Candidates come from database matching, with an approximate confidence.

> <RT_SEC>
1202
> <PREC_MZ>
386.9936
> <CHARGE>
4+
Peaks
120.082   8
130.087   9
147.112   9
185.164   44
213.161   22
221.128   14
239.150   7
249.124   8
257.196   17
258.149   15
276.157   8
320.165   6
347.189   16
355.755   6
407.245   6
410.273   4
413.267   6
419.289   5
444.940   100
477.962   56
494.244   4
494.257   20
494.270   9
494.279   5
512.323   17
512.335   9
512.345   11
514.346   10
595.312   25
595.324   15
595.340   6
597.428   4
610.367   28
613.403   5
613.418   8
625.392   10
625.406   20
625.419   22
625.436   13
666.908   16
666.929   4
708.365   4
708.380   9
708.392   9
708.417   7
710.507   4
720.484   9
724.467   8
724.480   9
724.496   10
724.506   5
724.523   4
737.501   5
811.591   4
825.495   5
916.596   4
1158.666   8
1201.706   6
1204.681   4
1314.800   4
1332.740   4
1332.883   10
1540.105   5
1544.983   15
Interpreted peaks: [(120.082, "imm F"), (130.087, "y1-NH3"), (147.112, "y1"), (185.164, "a2"), (213.161, "b2"), (221.128, "TF-CO internal"), (249.124, "TF internal"), (258.149, "y2-H2O"), (276.157, "y2"), (347.189, "y3"), (407.245, "y11+++"), (413.267, "RAGK internal"), (419.289, "b8++"), (444.940, "y12+++"), (477.962, "y13+++"), (494.257, "y4"), (595.312, "y5"), (610.367, "y11++"), (666.908, "y12++"), (708.392, "y6"), (1201.706, "y11-H2O"), (1314.800, "y12-H2O")]
Leading candidate: IVIVRAGKITFAEK
Assignment confidence: 99%
Next best: nothing close
Elemental formula: C72H125N19O18 | Monoisotopic mass: 1543.9450 Da | Error: +0.2 ppm | Backbone bonds with an ion: 9 of 13 | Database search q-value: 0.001 | Protein: Transferrin receptor protein 1 (TFRC, P02786) | Protein positions: 254-267 | Measured neutral mass: 1543.945 Da | Order taken from the database: V4-K8

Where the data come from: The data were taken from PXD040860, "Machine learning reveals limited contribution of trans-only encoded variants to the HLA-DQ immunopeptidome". The origin of the sample is Homo sapiens. The sample: run type: fraction series; strain: IHW09043; material: HLA-homozygous B lymphoblastoid cells; medium: RPMI with 15% fetal bovine serum and sodium pyruvate; extract: HLA-DQ-bound peptides (SPVL3 antibody affinity eluate); fraction: RP-HPLC fraction 21. Data were acquired on peptides that had not been treated with a protease. Mass spectrometer used: TripleTOF 5600.